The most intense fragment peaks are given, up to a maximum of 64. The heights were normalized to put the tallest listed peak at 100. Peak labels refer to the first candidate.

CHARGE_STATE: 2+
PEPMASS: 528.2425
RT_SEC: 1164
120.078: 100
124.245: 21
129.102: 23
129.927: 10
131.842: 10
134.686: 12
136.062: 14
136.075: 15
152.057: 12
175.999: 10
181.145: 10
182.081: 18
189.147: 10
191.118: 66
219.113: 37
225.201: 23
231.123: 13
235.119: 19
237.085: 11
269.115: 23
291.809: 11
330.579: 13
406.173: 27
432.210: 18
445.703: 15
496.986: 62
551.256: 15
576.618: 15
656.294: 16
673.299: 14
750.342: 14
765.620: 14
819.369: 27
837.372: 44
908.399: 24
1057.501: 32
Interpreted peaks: 191.118: a2, 837.372: y7, 219.113: b2, 406.173: y3, 819.369: y7-H2O, 269.115: y2, 182.081: y1, 432.210: internal SSEK, 445.703: y8-H2O++, 136.075: imm(Y), 750.342: y6
Candidate sequences:
- FASSEKHSY | fairly confident, 90%
Precursor error: -1.4 ppm; Share of listed intensity explained: 37%; Cleavages seen: 5 of 8; Species: Homo sapiens; Neutral mass: 1054.470 Da

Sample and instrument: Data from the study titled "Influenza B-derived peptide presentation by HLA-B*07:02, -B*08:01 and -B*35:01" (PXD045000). The sample comes from Homo sapiens. Recorded for this sample: strain: C1R.B*35:01; material: B-lymphoblastoid cells; genotype: transfected with HLA-B*35:01; treatment: uninfected; extract: HLA class I peptides immunopurified with W6/32 antibody; fraction: pool 5. No protease step here; the peptides were measured undigested. These spectra were measured on Q Exactive.